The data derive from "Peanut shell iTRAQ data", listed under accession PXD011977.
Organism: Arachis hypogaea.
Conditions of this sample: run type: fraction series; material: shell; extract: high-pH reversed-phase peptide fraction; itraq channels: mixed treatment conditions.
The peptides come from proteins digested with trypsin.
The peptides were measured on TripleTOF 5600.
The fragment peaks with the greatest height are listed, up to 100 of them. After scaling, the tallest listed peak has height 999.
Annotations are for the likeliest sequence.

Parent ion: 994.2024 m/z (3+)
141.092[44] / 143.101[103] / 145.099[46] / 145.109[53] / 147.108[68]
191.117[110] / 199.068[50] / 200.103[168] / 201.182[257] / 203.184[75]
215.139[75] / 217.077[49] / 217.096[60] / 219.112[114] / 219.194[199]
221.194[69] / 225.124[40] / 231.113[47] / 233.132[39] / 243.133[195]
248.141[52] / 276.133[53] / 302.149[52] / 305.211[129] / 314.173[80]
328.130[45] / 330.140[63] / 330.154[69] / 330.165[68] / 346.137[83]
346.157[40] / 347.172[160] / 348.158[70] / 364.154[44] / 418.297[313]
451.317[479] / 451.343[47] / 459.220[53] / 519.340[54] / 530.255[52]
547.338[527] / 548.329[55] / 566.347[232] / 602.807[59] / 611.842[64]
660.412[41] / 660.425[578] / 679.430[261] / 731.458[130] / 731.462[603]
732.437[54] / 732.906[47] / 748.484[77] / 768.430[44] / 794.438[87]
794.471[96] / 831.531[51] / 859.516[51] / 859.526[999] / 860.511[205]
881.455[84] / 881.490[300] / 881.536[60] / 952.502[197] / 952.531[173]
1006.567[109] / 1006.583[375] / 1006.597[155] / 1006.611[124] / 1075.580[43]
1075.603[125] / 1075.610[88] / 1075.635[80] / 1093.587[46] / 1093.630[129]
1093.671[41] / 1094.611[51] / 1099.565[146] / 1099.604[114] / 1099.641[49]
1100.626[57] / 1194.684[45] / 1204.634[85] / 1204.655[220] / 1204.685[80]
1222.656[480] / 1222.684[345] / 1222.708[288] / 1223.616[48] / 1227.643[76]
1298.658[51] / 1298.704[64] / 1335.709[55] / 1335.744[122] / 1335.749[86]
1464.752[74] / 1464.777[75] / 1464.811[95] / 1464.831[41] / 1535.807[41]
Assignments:
191.12 → AF-CO internal
200.10 → AQ internal
215.14 → EL-CO internal
219.11 → AF internal
225.12 → EL-H2O internal
243.13 → EL internal
248.14 → QF-CO internal
276.13 → QF internal
305.21 → whole tag
314.17 → ELA internal
330.17 → SEL internal
346.14 → FSE-H2O internal
347.17 → AQF internal
348.16 → EAF internal
364.15 → FSE internal
418.30 → b1
451.32 → y1
519.34 → a2
547.34 → b2
548.33 → y2-H2O
566.35 → y2
660.43 → b3
679.43 → y3
731.46 → b4
794.47 → y4
859.52 → b5
881.49 → y5
952.53 → y6
1006.58 → b6
1075.61 → b7-H2O
1093.63 → b7
1099.60 → y7
1204.66 → b8-H2O
1222.66 → b8
1227.64 → y8
1298.70 → y9
1335.75 → b9
1464.78 → b10
1535.81 → b11
Suggested sequence: (itraq8)-LELAQFSELEAFAQFASDLDK(itraq8) - confident, 99%
Mods: an iTRAQ 8-plex tag on the N-terminus and an iTRAQ 8-plex tag on K21; Explained intensity: 53%; Backbone bonds with an ion: 20 of 20; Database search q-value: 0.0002; Observed mass: 2979.585 Da; Order taken from the database: none